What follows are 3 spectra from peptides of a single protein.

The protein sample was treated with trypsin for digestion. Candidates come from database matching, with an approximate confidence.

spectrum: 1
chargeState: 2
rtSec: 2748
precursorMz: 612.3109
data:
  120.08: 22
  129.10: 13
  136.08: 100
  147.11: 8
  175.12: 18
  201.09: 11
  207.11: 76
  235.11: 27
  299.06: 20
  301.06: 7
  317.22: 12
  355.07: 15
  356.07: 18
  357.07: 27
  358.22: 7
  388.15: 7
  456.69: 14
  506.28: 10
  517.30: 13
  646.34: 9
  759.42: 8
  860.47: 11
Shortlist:
1. AYETLEAEAVK	99%
Fragment ions: 129.10 = y1-H2O | 136.08 = imm(Y) | 147.11 = y1 | 201.09 = internal-EA | 207.11 = a2 | 235.11 = b2 | 317.22 = y3 | 517.30 = y5 | 646.34 = y6 | 759.42 = y7 | 860.47 = y8

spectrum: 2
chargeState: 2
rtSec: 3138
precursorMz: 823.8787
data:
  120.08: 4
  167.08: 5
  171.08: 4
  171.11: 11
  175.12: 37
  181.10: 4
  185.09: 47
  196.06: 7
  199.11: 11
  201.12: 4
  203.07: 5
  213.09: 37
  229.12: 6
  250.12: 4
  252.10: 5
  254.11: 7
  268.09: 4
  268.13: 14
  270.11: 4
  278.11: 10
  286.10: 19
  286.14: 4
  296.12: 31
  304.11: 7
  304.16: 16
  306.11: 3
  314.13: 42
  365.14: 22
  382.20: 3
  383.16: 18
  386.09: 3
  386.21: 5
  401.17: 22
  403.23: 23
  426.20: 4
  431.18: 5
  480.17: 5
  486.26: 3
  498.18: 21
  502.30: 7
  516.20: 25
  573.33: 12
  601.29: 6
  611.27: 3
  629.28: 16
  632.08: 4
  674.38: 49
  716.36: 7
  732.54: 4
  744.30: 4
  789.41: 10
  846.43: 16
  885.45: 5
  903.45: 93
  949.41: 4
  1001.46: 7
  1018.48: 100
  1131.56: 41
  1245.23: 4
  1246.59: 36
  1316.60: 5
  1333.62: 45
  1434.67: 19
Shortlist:
1. DPTSDLDGGDTAVVER	99%
Fragment ions: 171.11 = internal-AV | 175.12 = y1 | 181.10 = internal-PT-H2O | 185.09 = a2 | 199.11 = internal-PT | 201.12 = internal-DL-CO | 203.07 = internal-SD | 213.09 = b2 | 229.12 = internal-DL | 286.10 = internal-TSD-H2O | 296.12 = b3-H2O | 304.11 = internal-TSD | 304.16 = y2 | 314.13 = b3 | 383.16 = b4-H2O | 386.21 = y3-NH3 | 401.17 = b4 | 403.23 = y3 | 431.18 = internal-SDLD | 498.18 = b5-H2O | 502.30 = y4 | 516.20 = b5 | 573.33 = y5 | 601.29 = a6 | 611.27 = b6-H2O | 629.28 = b6 | 674.38 = y6 | 744.30 = b7 | 789.41 = y7 | 846.43 = y8 | 885.45 = y9-H2O | 903.45 = y9 | 1001.46 = y10-NH3 | 1018.48 = y10 | 1131.56 = y11 | 1246.59 = y12 | 1316.60 = y13-NH3 | 1333.62 = y13 | 1434.67 = y14

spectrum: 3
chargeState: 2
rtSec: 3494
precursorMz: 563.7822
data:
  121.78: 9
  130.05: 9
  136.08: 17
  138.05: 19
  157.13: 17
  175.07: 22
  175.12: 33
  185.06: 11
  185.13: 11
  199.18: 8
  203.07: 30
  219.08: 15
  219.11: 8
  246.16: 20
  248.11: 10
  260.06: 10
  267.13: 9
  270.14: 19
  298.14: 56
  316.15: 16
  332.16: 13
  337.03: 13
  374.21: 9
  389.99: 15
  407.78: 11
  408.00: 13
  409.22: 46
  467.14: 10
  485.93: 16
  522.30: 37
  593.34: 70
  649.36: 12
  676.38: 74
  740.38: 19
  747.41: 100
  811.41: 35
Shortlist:
1. DSLAM(ox)ALYAR	99%
Fragment ions: 136.08 = imm(Y) | 157.13 = internal-LA-CO | 175.07 = a2 | 175.12 = y1 | 185.06 = b2-H2O | 185.13 = internal-LA | 203.07 = b2 | 219.08 = internal-AM(ox) | 246.16 = y2 | 298.14 = b3-H2O | 316.15 = b3 | 332.16 = internal-LAM(ox) | 409.22 = y3 | 522.30 = y4 | 593.34 = y5 | 676.38 = y6-CH4SO | 740.38 = y6 | 747.41 = y7-CH4SO | 811.41 = y7

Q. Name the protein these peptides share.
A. Myosin VIIa (PTSG_00762, F2TXE3, Salpingoeca rosetta).